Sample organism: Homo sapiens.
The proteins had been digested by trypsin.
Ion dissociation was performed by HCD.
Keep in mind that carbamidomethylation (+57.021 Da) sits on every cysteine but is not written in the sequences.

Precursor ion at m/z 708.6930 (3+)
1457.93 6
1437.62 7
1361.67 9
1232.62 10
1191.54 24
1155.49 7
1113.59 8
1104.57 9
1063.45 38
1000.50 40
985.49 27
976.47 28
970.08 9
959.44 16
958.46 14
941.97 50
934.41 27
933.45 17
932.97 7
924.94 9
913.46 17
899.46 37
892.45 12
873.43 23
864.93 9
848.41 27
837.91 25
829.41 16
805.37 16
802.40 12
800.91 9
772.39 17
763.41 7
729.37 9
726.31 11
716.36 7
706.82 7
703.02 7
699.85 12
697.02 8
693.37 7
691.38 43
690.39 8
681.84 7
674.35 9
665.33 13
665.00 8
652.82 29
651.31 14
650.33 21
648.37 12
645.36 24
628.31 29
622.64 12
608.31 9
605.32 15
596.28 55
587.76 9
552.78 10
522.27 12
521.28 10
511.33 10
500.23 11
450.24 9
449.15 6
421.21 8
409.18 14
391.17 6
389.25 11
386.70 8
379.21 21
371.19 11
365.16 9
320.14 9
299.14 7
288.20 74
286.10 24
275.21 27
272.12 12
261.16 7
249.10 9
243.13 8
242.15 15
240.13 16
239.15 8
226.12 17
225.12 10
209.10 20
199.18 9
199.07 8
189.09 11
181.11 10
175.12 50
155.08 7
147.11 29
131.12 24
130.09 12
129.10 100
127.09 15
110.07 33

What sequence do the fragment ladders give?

For the precursor at m/z 708.6930 in charge state 3+, the neutral mass is 2123.057 Da.

Series: y; read from: C-terminus; start: water plus a proton (19.018):
y1 147.11: +128.09 = K
y2 275.21: +128.10 = K
y3 389.25: +114.04 = N
y5 605.32: +216.07 = a gap that fits D + T, or E + S (order open)
y7 848.41: +243.09 = a gap that fits D + Q, or E + N, or G + W (order open)
y8 976.47: +128.06 = Q
y9 1104.57: +128.10 = K
y10 1232.62: +128.05 = Q
y11 1361.67: +129.05 = E
Gap between the last y ion and the whole peptide (MH+): 762.39 = a gap, left open

b ladder (N-terminus first), start = proton (1.007):
b2 242.15: +241.14 = a gap that fits L/I + Q (order open)
b3 379.21: +137.06 = H
b4 450.24: +71.03 = A
b5 521.28: +71.04 = A
b6 650.33: +129.05 = E
b7 763.41: +113.08 = L/I
b8 892.45: +129.04 = E

From these steps alone: <gap 241.14>HAAELEQKQ<gap 243.09><gap 216.07>NKK. Leu and Ile weigh the same, so both are written L.

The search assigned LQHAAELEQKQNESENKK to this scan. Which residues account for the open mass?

241.14: LQ, 241.143 by calculation
243.09: NE, 243.086 by calculation
216.07: SE, 216.075 by calculation
Its calculated mass is 2123.061 Da, and the precursor gives 2123.057.

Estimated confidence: confident, 99%
Ions assigned: 110.07 -> imm. H | 129.10 -> y1-H2O | 130.09 -> y1-NH3 | 147.11 -> y1 | 225.12 -> b2-NH3 | 242.15 -> b2 | 272.12 -> internal AAE | 275.21 -> y2 | 371.19 -> internal LEQ | 379.21 -> b3 | 389.25 -> y3 | 409.18 -> internal HAAE | 450.24 -> b4 | 500.23 -> internal ELEQ | 521.28 -> b5 | 552.78 -> y9(2+) | 605.32 -> y5 | 608.31 -> y10-NH3(2+) | 628.31 -> y16(3+) | 650.33 -> b6 | 703.02 -> parent-NH3(3+) | 716.36 -> y6-H2O | 729.37 -> y12-NH3(2+) | 763.41 -> b7 | 802.40 -> y13(2+) | 829.41 -> y14-NH3(2+) | 837.91 -> y14(2+) | 848.41 -> y7 | 864.93 -> y15-NH3(2+) | 873.43 -> y15(2+) | 892.45 -> b8 | 932.97 -> y16-H2O(2+) | 933.45 -> y16-NH3(2+) | 941.97 -> y16(2+) | 958.46 -> y8-H2O | 959.44 -> y8-NH3 | 976.47 -> y8 | 1104.57 -> y9 | 1232.62 -> y10 | 1361.67 -> y11